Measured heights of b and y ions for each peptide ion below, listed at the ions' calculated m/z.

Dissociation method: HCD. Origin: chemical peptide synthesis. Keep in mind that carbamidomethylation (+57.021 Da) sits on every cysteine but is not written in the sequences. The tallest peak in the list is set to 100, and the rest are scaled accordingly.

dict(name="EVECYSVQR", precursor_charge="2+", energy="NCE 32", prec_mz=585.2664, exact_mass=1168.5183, mass_to_charge=[175.119,229.118,303.178,326.674,358.161,402.246,406.690,471.211,489.278,518.192,652.341,812.372,941.415,1040.483], I=[19.7,22.2,21.9,1.4,4.8,18.4,9.7,0.8,100.0,1.7,77.8,78.6,69.5,1.9], assignment=["y1","b2","y2","y5++","b3","y3","y6++","y7++","y4","b4","y5","y6","y7","y8"])

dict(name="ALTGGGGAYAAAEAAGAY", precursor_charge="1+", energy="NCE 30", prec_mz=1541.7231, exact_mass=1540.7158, mass_to_charge=[182.081,457.241,514.262,585.299,748.362,794.368,819.400,890.437,961.474,1090.516,1161.553,1232.591,1289.612,1360.649], I=[10.0,8.9,23.3,58.5,80.2,17.2,74.6,100.0,61.3,55.8,51.3,26.6,15.9,28.1], assignment=["y1","b6","b7","b8","b9","y9","b10","b11","b12","b13","b14","b15","b16","b17"])

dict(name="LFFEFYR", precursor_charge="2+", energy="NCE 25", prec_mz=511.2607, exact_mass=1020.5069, mass_to_charge=[175.119,261.160,338.182,381.184,408.228,454.719,485.251,537.271,614.293,684.339,761.362,847.403,908.430], I=[2.2,36.1,3.0,7.7,2.4,4.1,13.8,0.9,21.0,0.1,100.0,0.1,15.6], assignment=["y1","b2","y2","y5++","b3","y6++","y3","b4","y4","b5","y5","b6","y6"])

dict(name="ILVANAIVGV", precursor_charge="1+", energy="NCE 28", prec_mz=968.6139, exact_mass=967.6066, mass_to_charge=[175.108,227.175,274.176,326.244,387.260,397.281,458.297,511.324,572.340,582.361,643.377,695.445,742.446,794.513,851.535], I=[0.3,10.4,2.5,12.0,1.5,12.8,0.8,16.0,1.6,100.0,1.5,38.3,0.6,11.4,3.3], assignment=["y2","b2","y3","b3","y4","b4","y5","b5","y6","b6","y7","b7","y8","b8","b9"])

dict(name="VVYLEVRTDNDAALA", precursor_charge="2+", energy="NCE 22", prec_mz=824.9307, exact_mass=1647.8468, mass_to_charge=[199.144,203.139,274.176,362.207,475.292,595.314,604.334,652.828,688.346,703.403,723.865,725.862,780.407,859.504,946.459,1045.527,1075.578,1174.570,1189.621,1304.648,1375.685,1446.722,1450.717], I=[14.8,38.7,7.4,9.5,3.9,2.3,7.7,27.9,78.7,7.7,100.0,3.9,27.8,4.9,5.8,6.7,4.5,7.6,3.9,4.2,15.0,55.1,3.8], assignment=["b2","y2","y3","b3","b4","b10++","b5","b11++","b12++","b6","b13++","y13++","b14++","b7","y9","y10","b9","y11","b10","b11","b12","b13","y13"])

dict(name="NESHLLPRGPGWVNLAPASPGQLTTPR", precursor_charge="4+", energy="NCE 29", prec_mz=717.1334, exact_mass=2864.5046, mass_to_charge=[175.119,244.093,272.172,358.208,373.219,435.246,474.267,478.762,519.936,557.630,562.807,579.804,581.268,587.351,666.350,672.844,694.352,715.410,717.708,722.378,760.394,772.431,779.400,835.942,854.462,869.484,871.460,955.505,956.516,999.021,1124.606], I=[17.8,5.7,11.5,3.1,5.9,59.0,22.5,14.7,8.1,4.4,34.7,5.9,7.8,18.5,8.2,21.7,17.4,11.4,63.1,24.5,7.7,22.8,98.1,49.3,9.1,57.6,100.0,11.0,19.1,11.7,41.1], assignment=["y1","b2","y2","y6++","y3","y8++","y4","y9++","b14+++","b15+++","y11++","b11++","b5","y5","b19+++","b12++","b6","y6","b21+++","b13++","b22+++","y7","b14++","b15++","y16++","y8","b16++","b18++","y9","b19++","y11"])

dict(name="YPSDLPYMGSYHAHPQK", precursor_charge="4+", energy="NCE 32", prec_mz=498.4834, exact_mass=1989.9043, mass_to_charge=[147.113,255.145,261.123,275.171,359.193,372.224,440.725,463.182,472.556,484.241,509.283,510.250,512.752,576.266,580.320,659.803,673.319,708.330,717.379,836.383,880.442,1024.496], I=[75.6,4.3,24.5,9.6,17.6,88.7,12.2,48.1,13.6,14.8,11.8,8.5,100.0,85.8,19.4,30.4,31.8,8.5,19.7,23.2,6.7,15.0], assignment=["y1","y4++","b2","y2","y6++","y3","y7++","b4","y12+++","y8++","y4","y13+++","y9++","b5","y5","y11++","b6","y12++","y6","b7","y7","y9"])